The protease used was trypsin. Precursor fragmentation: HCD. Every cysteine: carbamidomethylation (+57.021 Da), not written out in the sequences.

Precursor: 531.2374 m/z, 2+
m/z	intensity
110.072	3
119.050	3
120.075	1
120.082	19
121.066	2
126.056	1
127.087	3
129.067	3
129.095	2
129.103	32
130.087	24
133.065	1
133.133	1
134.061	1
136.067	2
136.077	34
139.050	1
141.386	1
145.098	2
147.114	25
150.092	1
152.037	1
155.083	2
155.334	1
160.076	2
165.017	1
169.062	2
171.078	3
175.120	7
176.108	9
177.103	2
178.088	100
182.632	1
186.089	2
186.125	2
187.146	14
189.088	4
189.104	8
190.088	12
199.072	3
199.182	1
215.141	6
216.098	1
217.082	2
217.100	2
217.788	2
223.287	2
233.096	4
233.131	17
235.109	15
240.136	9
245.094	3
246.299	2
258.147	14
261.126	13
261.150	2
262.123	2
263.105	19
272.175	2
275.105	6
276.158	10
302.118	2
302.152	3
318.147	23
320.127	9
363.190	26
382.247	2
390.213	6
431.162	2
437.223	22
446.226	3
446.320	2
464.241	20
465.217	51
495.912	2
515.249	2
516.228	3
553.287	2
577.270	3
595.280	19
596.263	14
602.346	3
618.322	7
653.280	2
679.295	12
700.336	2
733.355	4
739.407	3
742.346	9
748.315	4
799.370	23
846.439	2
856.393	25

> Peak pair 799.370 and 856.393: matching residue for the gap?
The two peaks differ by 57.023; this matches glycine (G), residue mass 57.021.

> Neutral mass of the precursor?
Evaluating 2 × (m/z − 1.00728) gives 1060.460 Da.

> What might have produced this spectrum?
(ac)-YGGFMTSEK
Posterior probability: 0.99

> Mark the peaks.
| m/z | ion |
|---|---|
| 120.082 | imm. F |
| 129.103 | y1-H2O+ |
| 130.087 | y1-NH3+ |
| 136.077 | imm. Y |
| 147.114 | y1+ |
| 171.078 | internal TS-H2O |
| 178.088 | a1+ |
| 189.088 | internal TS |
| 199.072 | internal SE-H2O |
| 217.082 | internal SE |
| 233.096 | internal MT |
| 235.109 | a2+ |
| 245.094 | b2-H2O+ |
| 258.147 | y2-H2O+ |
| 263.105 | b2+ |
| 276.158 | y2+ |
| 302.118 | b3-H2O+ |
| 320.127 | b3+ |
| 363.190 | y3+ |
| 446.226 | y4-H2O+ |
| 464.241 | y4+ |
| 577.270 | y5-H2O+ |
| 595.280 | y5+ |
| 742.346 | y6+ |
| 799.370 | y7+ |
| 856.393 | y8+ |

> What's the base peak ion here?
At m/z 178.088: a1+, corresponding to the first residue (Y), charge 1+, minus CO.